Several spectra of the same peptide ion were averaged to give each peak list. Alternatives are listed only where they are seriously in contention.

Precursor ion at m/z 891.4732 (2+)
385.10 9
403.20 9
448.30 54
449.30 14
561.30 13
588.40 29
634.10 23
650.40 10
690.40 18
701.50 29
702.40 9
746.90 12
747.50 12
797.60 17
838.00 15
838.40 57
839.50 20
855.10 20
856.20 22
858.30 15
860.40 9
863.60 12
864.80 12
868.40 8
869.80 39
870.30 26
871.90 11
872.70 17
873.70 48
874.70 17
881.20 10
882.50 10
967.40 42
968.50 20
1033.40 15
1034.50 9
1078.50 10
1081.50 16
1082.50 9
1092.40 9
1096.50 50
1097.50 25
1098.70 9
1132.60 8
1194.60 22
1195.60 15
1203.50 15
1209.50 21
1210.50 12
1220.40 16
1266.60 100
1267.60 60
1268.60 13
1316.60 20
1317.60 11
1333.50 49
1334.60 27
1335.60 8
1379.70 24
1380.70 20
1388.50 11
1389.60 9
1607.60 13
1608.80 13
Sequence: STTLIGLEEHLNALDR
Reliability: near certain, 99%
Alternatives: none
PTMs: none | Chemical formula: C76H128N22O27 | Calculated monoisotopic mass: 1780.9319 Da | Matched intensity: 49% | Bonds covered: 8 of 15 | Protein's organism: Rattus norvegicus | Order not fixed by the main ion series: S1-T2, T3-I5, N12-R16
What each peak is: y(5) = 588.40, y(6) = 701.50, y(7) = 838.40, y(8) = 967.40, y(9) = 1096.50, y(10) = 1209.50, y(11) = 1266.60, y(14)²⁺ = 797.60, b(10) = 1081.50, b(11) = 1194.60, y(9)-H2O = 1078.50, b(4)-H2O or y(3)-H2O = 385.10, y(3) or b(4) = 403.20, y(12)²⁺ or b(13)²⁺ = 690.40, y(13)²⁺ or b(14)²⁺ = 746.90, y(12) or b(13) = 1379.70, parent-H2O²⁺ = 882.50, y(6) 13C = 702.40, y(7) 13C = 839.50, y(8) 13C = 968.50, b(10) 13C = 1082.50, y(9) 13C = 1097.50, b(11) 13C = 1195.60, y(10) 13C = 1210.50, y(11) 13C = 1267.60

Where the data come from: Sample species: Rattus norvegicus. Fragmentation type: CID. Fragments were measured at unit resolution, so match them within 0.5 m/z.